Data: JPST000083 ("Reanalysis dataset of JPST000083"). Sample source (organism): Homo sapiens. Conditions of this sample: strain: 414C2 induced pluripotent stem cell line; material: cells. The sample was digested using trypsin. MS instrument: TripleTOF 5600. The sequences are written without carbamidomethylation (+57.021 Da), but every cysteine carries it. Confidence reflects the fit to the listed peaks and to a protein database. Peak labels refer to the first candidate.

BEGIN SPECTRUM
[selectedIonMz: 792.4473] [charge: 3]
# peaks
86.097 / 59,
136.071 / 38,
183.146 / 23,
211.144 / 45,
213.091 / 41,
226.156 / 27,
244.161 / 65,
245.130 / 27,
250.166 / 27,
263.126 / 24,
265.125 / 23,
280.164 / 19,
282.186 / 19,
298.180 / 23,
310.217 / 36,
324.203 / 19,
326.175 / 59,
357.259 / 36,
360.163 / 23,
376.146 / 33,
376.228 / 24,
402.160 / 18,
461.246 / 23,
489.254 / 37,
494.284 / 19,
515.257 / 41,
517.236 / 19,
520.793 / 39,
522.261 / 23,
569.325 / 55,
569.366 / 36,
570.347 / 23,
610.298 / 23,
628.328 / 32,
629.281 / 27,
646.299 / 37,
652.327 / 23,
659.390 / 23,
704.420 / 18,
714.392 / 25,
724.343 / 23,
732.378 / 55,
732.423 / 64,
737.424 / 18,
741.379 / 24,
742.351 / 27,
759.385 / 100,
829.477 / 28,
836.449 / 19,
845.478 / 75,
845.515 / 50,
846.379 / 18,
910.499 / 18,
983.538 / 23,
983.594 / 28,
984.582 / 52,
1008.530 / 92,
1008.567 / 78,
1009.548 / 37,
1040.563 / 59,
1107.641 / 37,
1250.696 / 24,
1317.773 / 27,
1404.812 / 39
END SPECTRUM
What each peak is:
m/z 759.385: b7
m/z 1008.530: y8
m/z 1008.567: y18(2+)
m/z 845.478: y7
m/z 244.161: y2
m/z 86.097: Imm-L/I
m/z 1040.563: b10-H2O
m/z 569.325: y5
m/z 732.378: y6
m/z 646.299: b6
m/z 376.146: YPD internal
m/z 245.130: b2
m/z 742.351: b7-NH3
m/z 714.392: y6-H2O
m/z 1250.696: b12-H2O
m/z 360.163: b3
m/z 402.160: DATN internal
Sequence: IMDATNILVSPLVYLYPDIPK, 90%
Modifications: none
Formula: C112H179N23O31S
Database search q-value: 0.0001
Neutral mass: 2374.320 Da